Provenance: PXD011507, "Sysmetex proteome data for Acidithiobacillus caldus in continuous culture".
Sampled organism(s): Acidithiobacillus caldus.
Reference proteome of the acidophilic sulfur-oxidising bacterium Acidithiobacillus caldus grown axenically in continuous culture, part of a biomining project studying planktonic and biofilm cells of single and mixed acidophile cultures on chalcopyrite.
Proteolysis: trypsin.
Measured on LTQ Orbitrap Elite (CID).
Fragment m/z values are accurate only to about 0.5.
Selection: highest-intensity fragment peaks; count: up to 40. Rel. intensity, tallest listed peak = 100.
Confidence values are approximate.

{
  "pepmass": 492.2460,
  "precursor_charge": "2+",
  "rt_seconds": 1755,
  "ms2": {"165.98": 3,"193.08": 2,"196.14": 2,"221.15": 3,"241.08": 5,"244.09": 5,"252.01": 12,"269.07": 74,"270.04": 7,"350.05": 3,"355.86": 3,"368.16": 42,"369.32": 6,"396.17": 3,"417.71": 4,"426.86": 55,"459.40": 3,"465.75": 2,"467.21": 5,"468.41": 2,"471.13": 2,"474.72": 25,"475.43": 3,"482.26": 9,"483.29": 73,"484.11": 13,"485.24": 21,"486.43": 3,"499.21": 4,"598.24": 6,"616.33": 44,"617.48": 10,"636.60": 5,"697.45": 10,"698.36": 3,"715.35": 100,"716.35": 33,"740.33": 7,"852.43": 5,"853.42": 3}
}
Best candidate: MHVMPGSPK (high)
PTMs: none
Molecular formula: C42H70N12O11S2
Calculated mass: 982.4728 Da
Mass error: +4.7 ppm
Cleavages seen: 5 of 8
Protein: Peroxiredoxin (BAE27_05650, A0A1E7YVH3)
Residues: 57-65
Protein's organism: Acidithiobacillus caldus
Assignments: 241.08 a2 | 244.09 y2 | 252.01 b2-NH3 | 269.07 b2 | 350.05 b3-H2O | 368.16 b3 | 369.32 b3 isotope | 426.86 y8 2+ | 467.21 y5-H2O | 483.29 prec-H2O 2+ | 485.24 y5 | 486.43 y5 isotope | 499.21 b4 | 598.24 y6-H2O | 616.33 y6 | 617.48 y6 isotope | 697.45 y7-H2O | 715.35 y7 | 716.35 y7 isotope | 740.33 b7 | 852.43 y8 | 853.42 y8 isotope